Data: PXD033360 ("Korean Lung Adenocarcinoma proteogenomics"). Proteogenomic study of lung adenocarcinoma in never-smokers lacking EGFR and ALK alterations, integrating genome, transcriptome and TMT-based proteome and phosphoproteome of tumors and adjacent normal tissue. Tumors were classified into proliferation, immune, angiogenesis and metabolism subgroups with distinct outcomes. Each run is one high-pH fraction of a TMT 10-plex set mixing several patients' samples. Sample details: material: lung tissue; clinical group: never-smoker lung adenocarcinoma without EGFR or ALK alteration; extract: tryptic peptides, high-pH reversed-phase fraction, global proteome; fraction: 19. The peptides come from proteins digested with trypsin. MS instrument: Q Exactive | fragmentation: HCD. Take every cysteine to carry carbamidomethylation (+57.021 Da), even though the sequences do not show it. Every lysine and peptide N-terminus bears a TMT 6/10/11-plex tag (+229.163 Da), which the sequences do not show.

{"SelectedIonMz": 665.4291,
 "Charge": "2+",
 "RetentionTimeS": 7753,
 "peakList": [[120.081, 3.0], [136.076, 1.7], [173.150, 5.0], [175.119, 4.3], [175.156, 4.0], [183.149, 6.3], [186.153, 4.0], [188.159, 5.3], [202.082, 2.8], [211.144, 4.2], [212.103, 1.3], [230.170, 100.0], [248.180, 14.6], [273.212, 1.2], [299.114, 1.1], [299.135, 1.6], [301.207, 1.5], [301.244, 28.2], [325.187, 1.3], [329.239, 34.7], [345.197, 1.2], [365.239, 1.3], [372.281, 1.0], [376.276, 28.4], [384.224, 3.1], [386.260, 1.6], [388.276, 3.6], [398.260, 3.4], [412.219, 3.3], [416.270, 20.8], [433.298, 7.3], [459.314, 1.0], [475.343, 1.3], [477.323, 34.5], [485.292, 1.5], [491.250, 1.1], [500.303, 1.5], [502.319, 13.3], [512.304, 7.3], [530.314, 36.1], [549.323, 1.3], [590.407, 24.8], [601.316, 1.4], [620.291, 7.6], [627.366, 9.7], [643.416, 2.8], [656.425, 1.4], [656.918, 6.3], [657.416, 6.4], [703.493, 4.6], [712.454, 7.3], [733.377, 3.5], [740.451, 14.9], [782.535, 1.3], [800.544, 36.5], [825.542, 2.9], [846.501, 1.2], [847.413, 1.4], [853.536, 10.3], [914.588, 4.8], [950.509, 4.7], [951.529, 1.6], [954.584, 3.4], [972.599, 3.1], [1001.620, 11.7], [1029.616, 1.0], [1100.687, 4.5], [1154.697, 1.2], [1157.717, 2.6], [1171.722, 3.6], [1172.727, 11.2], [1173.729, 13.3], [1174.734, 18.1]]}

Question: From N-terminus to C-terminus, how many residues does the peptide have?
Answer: 8 residues long.

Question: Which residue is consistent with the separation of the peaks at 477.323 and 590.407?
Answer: For a gap of 113.084, the match is leucine or isoleucine (L/I), with residue mass 113.084.

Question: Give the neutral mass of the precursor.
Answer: In daltons, 1328.844, from (m/z − 1.00728) × 2.

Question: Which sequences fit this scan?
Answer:
- VSRAPITK (good)

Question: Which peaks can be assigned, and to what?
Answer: {"376.276": "y1", "477.323": "y2", "590.407": "y3", "914.588": "y6", "1001.620": "y7", "329.239": "b1", "416.270": "b2", "643.416": "b4", "740.451": "b5", "853.536": "b6", "954.584": "b7", "459.314": "y2-H2O", "398.260": "b2-H2O", "301.244": "a1", "388.276": "a2", "656.425": "parent-H2O^2", "656.918": "parent-NH3^2", "230.170": "intact tag", "657.416": "parent-NH3^2 M+1"}

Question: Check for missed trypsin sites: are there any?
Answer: Yes, 1: after R3.

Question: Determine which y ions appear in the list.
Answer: y1, y2, y3, y6 and y7.